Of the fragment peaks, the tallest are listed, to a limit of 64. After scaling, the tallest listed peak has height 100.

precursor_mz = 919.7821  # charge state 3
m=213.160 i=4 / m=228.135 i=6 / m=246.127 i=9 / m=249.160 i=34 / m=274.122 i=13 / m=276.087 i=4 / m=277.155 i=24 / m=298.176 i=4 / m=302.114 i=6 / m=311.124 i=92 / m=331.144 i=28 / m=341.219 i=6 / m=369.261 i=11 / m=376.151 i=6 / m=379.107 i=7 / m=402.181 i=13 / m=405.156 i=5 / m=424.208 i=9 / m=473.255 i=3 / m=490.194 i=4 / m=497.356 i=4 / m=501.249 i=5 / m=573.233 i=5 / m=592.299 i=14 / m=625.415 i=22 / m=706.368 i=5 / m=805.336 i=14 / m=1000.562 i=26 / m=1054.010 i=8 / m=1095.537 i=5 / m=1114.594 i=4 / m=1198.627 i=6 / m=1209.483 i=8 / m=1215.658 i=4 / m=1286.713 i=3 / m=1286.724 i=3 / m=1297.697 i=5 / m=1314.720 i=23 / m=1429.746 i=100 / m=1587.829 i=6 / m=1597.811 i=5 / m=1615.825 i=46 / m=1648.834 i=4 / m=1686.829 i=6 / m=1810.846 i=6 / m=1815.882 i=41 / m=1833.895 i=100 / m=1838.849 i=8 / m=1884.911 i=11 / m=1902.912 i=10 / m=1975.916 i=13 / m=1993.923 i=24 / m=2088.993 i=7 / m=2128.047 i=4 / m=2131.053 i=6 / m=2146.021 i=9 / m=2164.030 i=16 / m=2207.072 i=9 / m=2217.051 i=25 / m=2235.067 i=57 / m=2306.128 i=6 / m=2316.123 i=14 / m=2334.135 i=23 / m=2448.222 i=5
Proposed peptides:
1. VIRKQPYDNTVDWW(diox)C(cam)LGAVLYE, highly likely, 90%
Precursor mass error: -0.9 ppm | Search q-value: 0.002 | Protein: Serine/threonine-protein kinase Sgk3 (SGK3, Q96BR1) | Protein's organism: Homo sapiens | Order taken from the database: V1-I2, P6-D8, Y21-E22
Annotation: b2 213.16; GAV internal 228.14; C(cam)L-CO internal 246.13; LY-CO internal 249.16; C(cam)L internal 274.12; LY internal 277.16; DW internal 302.11; y2 311.12; C(cam)LG internal 331.14; LGAV internal 341.22; b3 369.26; PYD internal 376.15; W(diox)C(cam) internal 379.11; C(cam)LGA internal 402.18; WW(diox) internal 405.16; y3 424.21; PYDN internal 490.19; b4 497.36; b5 625.42; b12-H2O++ 706.37; b8 1000.56; b16++ 1054.01; b9 1114.59; b10-NH3 1198.63; b10 1215.66; a11 1286.72; b11-NH3 1297.70; b11 1314.72; b12 1429.75; a13 1587.83; b13-H2O 1597.81; b13 1615.83; b14-H2O 1815.88; b14 1833.90; b15-H2O 1975.92; b15 1993.92; b16-H2O 2088.99; b17-H2O 2146.02; b17 2164.03; a18 2207.07; b18-H2O 2217.05; b18 2235.07; a19 2306.13; b19-H2O 2316.12; b19 2334.14

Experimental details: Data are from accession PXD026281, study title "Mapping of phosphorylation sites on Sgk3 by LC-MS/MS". Sampled organism(s): Homo sapiens. Sample conditions: strain: HEK 293T cells (expression host); material: purified recombinant Sgk3 protein; extract: GluC digest. The digestion used Glu-C. These spectra were measured on Q Exactive. Charge deconvolution was applied to those fragments whose charge was readable.